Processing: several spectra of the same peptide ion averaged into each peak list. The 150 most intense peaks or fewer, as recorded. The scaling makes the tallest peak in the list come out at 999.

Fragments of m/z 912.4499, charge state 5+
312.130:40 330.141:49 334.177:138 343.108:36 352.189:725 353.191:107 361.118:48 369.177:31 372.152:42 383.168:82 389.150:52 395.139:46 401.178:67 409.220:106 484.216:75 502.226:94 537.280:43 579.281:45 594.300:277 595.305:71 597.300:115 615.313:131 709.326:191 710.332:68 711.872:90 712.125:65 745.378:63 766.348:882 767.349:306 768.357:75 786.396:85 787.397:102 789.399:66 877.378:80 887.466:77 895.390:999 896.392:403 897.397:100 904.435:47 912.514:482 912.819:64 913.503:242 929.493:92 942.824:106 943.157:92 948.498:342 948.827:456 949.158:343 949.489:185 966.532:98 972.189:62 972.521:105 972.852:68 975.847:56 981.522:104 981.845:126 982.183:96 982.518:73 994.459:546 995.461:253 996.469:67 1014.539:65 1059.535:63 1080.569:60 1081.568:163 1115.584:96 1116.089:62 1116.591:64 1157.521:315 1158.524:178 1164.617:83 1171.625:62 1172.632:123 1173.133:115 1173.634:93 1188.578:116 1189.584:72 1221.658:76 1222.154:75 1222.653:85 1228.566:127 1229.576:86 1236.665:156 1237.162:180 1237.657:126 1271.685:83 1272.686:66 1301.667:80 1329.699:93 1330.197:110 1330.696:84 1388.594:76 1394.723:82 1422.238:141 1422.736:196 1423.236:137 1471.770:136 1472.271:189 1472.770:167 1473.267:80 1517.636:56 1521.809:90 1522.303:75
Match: AGGGSATLSMGQAAARFGLSLVRALQGEQGVVEC[Carbamidomethyl]AYVEGDGQYAR
Certainty: 0.99
Molecular formula: C193H309N59O65S2 | Explained intensity: 70% | Source protein: Malate dehydrogenase (mdh, P61889) | Organism: Escherichia coli | Stretches of unproven order: A1-S5, S9-R23, A24-L25, G27-E28, Y43-R45
Interpreted peaks:
312.130 → b5-H2O
330.141 → b5
334.177 → internal AYV
343.108 → internal EC[Carbamidomethyl]A-H2O
361.118 → internal EC[Carbamidomethyl]A
372.152 → internal GEQG
383.168 → b6-H2O
389.150 → internal VEC[Carbamidomethyl]
395.139 → internal C[Carbamidomethyl]AY
401.178 → b6
409.220 → y3
484.216 → b7-H2O
502.226 → b7
537.280 → y4
594.300 → y5
595.305 → y5 isotope
597.300 → b8-H2O
615.313 → b8
709.326 → y6
710.332 → y6 isotope
766.348 → y7
767.349 → y7 isotope
768.357 → y7 2nd isotope
877.378 → y8-H2O
895.390 → y8
896.392 → y8 isotope
897.397 → y8 2nd isotope
929.493 → b29³⁺
948.498 → b30³⁺
948.827 → b30³⁺ isotope
949.158 → b30³⁺ 2nd isotope
949.489 → b30³⁺ 3rd isotope
981.522 → b31³⁺
981.845 → b31³⁺ isotope
982.183 → b31³⁺ 2nd isotope
982.518 → b31³⁺ 3rd isotope
994.459 → y9
995.461 → y9 isotope
996.469 → y9 2nd isotope
1014.539 → b32³⁺
1080.569 → b23²⁺
1157.521 → y10
1158.524 → y10 isotope
1172.632 → b25²⁺
1173.133 → b25²⁺ isotope
1173.634 → b25²⁺ 2nd isotope
1228.566 → y11
1229.576 → y11 isotope
1236.665 → b26²⁺
1237.162 → b26²⁺ isotope
1237.657 → b26²⁺ 2nd isotope
1329.699 → b28²⁺
1330.197 → b28²⁺ isotope
1330.696 → b28²⁺ 2nd isotope
1388.594 → y12
1422.238 → b30²⁺
1422.736 → b30²⁺ isotope
1423.236 → b30²⁺ 2nd isotope
1471.770 → b31²⁺
1472.271 → b31²⁺ isotope
1472.770 → b31²⁺ 2nd isotope
1473.267 → b31²⁺ 3rd isotope
1517.636 → y13

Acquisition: Sample source (organism): Escherichia coli. The fragmentation method was HCD.